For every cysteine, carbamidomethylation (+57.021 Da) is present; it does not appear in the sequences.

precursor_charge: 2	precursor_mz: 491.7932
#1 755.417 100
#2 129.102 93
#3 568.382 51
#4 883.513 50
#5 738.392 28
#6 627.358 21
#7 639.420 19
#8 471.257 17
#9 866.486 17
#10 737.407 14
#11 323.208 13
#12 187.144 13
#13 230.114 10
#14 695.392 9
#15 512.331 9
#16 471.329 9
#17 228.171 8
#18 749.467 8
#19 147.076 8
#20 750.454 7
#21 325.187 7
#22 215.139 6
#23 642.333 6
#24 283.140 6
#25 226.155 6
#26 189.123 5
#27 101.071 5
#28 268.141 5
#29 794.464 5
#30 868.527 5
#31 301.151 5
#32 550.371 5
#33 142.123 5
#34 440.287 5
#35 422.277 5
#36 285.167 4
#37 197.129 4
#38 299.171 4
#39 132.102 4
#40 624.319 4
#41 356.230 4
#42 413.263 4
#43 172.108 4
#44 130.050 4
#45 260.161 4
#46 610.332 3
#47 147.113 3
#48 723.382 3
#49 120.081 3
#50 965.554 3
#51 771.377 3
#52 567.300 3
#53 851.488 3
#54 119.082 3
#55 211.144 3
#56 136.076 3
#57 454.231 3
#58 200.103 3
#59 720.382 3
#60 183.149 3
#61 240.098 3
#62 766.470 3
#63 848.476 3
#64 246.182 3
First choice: VKQRPGQGL (0.99)
Modifications: none; Molecular formula: C42H75N15O12; Precursor mass error: -0.1 ppm; Matched intensity: 45%; Bond coverage: 6 of 8; Order taken from the database: P5-Q7
Assigned peaks:
- 101.071: imm. Q
- 132.102: y1
- 189.123: y2
- 211.144: b2-17
- 228.171: b2
- 283.140: int(PGQ)
- 285.167: int(QR)
- 299.171: y3-18
- 356.230: b3
- 413.263: int(KQR)
- 454.231: y5-17
- 471.257: y5
- 512.331: b4
- 610.332: y6-17
- 627.358: y6
- 738.392: y7-17
- 755.417: y7
- 766.470: a7
- 794.464: b7
- 851.488: b8
- 866.486: y8-17
- 883.513: y8

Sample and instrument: Organism of origin: Caenorhabditis elegans. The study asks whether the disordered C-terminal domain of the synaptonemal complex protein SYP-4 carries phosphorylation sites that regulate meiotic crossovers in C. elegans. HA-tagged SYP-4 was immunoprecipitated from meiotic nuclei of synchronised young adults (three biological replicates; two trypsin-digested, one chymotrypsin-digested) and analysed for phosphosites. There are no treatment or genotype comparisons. Conditions of this sample: strain: syp-4::ha(ie29); gfp::cosa-1(meIs8); genotype: HA-tagged SYP-4, GFP-tagged COSA-1; material: meiotic nuclei from germline; time: young adult (48 hours after L1); medium: peptone-enriched nematode growth medium with E. coli OP50; treatment: bait: anti-HA antibody (SYP-4::HA); extract: anti-HA immunoprecipitation, in-gel digestion. The proteins had been digested by chymotrypsin.